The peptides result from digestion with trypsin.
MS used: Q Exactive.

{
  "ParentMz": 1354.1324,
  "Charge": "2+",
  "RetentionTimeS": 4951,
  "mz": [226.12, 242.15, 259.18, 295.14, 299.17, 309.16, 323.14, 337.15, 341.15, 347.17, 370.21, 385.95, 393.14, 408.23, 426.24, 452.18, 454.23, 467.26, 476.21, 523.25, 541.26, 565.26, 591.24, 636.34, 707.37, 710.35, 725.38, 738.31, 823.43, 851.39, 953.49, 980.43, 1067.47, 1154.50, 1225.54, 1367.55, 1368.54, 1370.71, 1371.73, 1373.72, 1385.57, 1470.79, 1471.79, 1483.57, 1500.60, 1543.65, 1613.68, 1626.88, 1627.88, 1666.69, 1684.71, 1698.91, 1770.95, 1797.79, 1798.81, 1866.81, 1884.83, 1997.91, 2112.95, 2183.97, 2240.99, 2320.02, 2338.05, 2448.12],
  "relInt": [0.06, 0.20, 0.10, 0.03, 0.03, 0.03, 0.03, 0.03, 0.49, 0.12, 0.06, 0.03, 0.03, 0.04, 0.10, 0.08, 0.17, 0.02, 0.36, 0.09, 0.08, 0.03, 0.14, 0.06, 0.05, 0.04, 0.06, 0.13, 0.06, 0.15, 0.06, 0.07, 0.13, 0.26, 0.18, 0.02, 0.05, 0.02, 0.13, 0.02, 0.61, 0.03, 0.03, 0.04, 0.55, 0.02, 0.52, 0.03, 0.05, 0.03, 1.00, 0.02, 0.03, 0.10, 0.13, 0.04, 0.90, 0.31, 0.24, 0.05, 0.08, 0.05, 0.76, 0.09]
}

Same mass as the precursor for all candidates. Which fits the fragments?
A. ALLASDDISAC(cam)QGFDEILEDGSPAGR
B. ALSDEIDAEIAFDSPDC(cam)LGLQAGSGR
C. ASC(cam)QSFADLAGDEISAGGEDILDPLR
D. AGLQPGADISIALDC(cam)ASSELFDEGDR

D = AGLQPGADISIALDC(cam)ASSELFDEGDR.

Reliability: 99%
Peak identities: 226.12 -> int. QP, 242.15 -> b3, 299.17 -> int. GLQ, 341.15 -> int. PGAD, 347.17 -> y3, 370.21 -> b4, 454.23 -> int. PGADI, 467.26 -> b5, 476.21 -> y4, 541.26 -> int. PGADIS, 591.24 -> y5, 710.35 -> b8, 738.31 -> y6, 823.43 -> b9, 851.39 -> y7, 980.43 -> y8, 1067.47 -> y9, 1154.50 -> y10, 1225.54 -> y11, 1367.55 -> y12-H2O, 1368.54 -> y12-NH3, 1385.57 -> y12, 1483.57 -> y13-NH3, 1500.60 -> y13, 1613.68 -> y14, 1666.69 -> y15-H2O, 1684.71 -> y15, 1797.79 -> y16, 1866.81 -> y17-H2O, 1884.83 -> y17, 1997.91 -> y18, 2112.95 -> y19, 2183.97 -> y20, 2240.99 -> y21, 2338.05 -> y22